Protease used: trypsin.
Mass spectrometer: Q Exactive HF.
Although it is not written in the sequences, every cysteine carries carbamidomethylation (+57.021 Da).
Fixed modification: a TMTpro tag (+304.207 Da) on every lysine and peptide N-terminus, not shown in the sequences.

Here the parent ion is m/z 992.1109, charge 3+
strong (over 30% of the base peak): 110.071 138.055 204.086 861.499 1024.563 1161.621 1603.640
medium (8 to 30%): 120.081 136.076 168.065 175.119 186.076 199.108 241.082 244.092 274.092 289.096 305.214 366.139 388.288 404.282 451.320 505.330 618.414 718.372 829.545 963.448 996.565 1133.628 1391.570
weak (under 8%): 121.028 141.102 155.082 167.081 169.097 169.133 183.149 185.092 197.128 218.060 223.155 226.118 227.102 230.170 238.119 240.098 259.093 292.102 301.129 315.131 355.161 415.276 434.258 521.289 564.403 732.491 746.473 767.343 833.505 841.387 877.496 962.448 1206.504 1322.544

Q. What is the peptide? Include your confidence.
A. VTLQDYHLPDS[Phospho]DEDEDEETAIR, probability 99%

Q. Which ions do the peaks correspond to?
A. 110.071 = immonium H; 861.499 = b5; 1024.563 = b6; 1161.621 = b7; 136.076 = immonium Y; 718.372 = y6; 1133.628 = a7; 175.119 = y1; 305.214 = intact tag; 404.282 = b1; 996.565 = a6; 505.330 = b2; 618.414 = b3; 244.092 = int. QD; 241.082 = int. EE-H2O; 259.093 = int. EE; 746.473 = b4; 833.505 = a5; 962.448 = y8; 301.129 = int. YH; 1206.504 = y10